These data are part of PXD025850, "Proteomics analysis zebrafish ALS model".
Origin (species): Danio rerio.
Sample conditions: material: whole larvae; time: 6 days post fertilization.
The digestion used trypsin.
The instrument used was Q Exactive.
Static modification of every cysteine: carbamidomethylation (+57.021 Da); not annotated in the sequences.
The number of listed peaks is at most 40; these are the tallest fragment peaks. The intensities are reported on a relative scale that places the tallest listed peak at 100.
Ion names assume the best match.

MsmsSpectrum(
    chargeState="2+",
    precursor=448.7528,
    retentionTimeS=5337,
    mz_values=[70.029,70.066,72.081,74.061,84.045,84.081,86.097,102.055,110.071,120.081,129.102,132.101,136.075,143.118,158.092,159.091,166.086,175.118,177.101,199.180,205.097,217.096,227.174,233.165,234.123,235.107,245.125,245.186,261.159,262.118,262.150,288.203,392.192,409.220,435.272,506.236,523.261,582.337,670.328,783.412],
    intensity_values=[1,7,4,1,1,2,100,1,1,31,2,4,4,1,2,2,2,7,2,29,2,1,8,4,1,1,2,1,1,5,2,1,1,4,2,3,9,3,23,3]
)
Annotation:
y1 175.118
y2 262.150
y3 409.220
y4 523.261
y5 670.328
y6 783.412
b2 227.174
y1-17 158.092
y2-17 245.125
y3-17 392.192
y4-17 506.236
a2 199.180
int. FS-18 217.096
int. LF-28 233.165
int. FN-28 234.123
int. FS 235.107
int. LF 261.159
int. FN 262.118
immonium L/I 86.097
immonium F 120.081
Proposed sequence: LLFNFSR
Certainty: 99%
Modified residues: none | Formula: C43H65N11O10 | Calculated mass: 895.4916 Da | Intensity explained: 84% | Observed mass: 895.491 Da